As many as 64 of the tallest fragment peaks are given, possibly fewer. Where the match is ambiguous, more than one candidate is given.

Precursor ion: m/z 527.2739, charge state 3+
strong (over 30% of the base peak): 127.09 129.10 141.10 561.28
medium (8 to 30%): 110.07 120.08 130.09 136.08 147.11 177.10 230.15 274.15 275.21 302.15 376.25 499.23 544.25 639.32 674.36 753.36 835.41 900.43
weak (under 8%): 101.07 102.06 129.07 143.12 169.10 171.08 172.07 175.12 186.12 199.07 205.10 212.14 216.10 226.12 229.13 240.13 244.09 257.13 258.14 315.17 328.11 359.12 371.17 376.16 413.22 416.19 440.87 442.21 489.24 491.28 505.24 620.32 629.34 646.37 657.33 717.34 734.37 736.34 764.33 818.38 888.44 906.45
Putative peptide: [Carbamidomethyl]-KGFGNIATNEDTKK
Conf.: 0.65
Other contenders: K[Carbamidomethyl]GFGNIATNEDTKK, 0.05
Observed mass: 1578.800 Da
What each peak is for the leading candidate: 129.10 y1-H2O; 561.28 b5; 544.25 b5-NH3; 835.41 y7; 120.08 immonium F; 674.36 b6; 130.09 y1-NH3; 147.11 y1; 376.25 y3; 275.21 y2; 302.15 y5-NH3++; 646.37 a6; 906.45 y8; 186.12 b1; 734.37 y6; 491.28 y4; 102.06 immonium E; 657.33 b6-NH3; 376.16 internal GFGN; 226.12 b2-NH3; 717.34 y6-NH3; 888.44 y8-H2O; 620.32 y5; 818.38 y7-NH3; 359.12 internal NED

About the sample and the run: This sample is of Rattus norvegicus origin. Sample conditions: method: nanoLC-MS/MS, data-dependent acquisition, label-free. Protease: trypsin.